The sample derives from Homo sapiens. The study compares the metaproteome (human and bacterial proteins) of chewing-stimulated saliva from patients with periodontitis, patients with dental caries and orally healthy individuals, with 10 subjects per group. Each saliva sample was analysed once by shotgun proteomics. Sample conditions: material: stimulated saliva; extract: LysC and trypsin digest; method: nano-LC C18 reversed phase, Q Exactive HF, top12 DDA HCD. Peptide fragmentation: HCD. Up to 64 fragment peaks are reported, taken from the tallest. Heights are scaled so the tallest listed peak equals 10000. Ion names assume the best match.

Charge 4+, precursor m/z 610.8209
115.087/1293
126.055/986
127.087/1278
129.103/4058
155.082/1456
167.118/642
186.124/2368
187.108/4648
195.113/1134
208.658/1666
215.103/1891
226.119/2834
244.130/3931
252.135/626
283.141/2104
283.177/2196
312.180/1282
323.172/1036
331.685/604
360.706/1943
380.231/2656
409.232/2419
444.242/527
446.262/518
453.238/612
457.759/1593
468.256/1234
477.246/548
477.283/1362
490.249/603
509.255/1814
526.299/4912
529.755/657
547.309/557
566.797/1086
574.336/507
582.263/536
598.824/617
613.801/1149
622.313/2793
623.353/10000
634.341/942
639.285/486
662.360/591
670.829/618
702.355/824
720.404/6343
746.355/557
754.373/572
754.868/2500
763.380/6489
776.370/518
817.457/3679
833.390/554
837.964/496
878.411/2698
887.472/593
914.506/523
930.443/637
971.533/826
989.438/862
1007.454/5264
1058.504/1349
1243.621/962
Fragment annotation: 129.103 -> y1-H2O, 252.135 -> int PPG, 283.141 -> b3, 283.177 -> int PKG, 312.180 -> y6(2+), 323.172 -> int QPP, 360.706 -> y7(2+), 380.231 -> int PKGP, 409.232 -> y8(2+), 457.759 -> y9(2+), 468.256 -> int QPKN, 477.246 -> int PPPGQ, 477.283 -> int PKGPP, 526.299 -> y5, 574.336 -> int PKGPPP, 613.801 -> b13-NH3(2+), 622.313 -> b13(2+), 623.353 -> y6, 720.404 -> y7, 817.457 -> y8, 914.506 -> y9, 971.533 -> y10, 1243.621 -> b13
Ranking:
1. GQPKNGGQPPPGQPKGPPPPPGQPK via the M+1 peak (50%)
2. GQPKN[Deamidated]GGQPPPGQPKGPPPPPGQPK (30%)
3. none of these (20%)
Neutral mass: 2439.254 Da (M+1 peak)